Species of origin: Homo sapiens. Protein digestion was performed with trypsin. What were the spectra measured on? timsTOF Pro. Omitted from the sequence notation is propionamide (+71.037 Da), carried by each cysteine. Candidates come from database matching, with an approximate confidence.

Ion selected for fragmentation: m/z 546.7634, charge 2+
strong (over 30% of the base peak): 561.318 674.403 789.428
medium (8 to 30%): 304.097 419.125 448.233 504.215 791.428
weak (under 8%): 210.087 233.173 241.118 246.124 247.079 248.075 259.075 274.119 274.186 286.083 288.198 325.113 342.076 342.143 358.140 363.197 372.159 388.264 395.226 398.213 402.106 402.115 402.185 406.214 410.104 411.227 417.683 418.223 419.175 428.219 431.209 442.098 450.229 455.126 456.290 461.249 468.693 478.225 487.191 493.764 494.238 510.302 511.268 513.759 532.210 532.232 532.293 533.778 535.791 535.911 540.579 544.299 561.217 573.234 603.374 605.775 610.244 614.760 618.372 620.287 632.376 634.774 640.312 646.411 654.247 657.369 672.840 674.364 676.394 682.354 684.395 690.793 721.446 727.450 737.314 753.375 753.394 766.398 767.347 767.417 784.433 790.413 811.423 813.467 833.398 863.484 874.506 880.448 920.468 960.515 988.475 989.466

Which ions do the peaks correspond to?
789.428 [y6] | 561.318 [y4] | 674.403 [y5] | 448.233 [y3] | 419.125 [b4] | 504.215 [a5] | 304.097 [b3] | 532.210 [b5] | 920.468 [y7] | 431.209 [y3-NH3] | 544.299 [y4-NH3] | 274.186 [y2] | 657.369 [y5-NH3] | 286.083 [b3-H2O]

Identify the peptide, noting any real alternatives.
DGMDILCVR (high, 99%)

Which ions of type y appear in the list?
y2, y3, y4, y5, y6 and y7.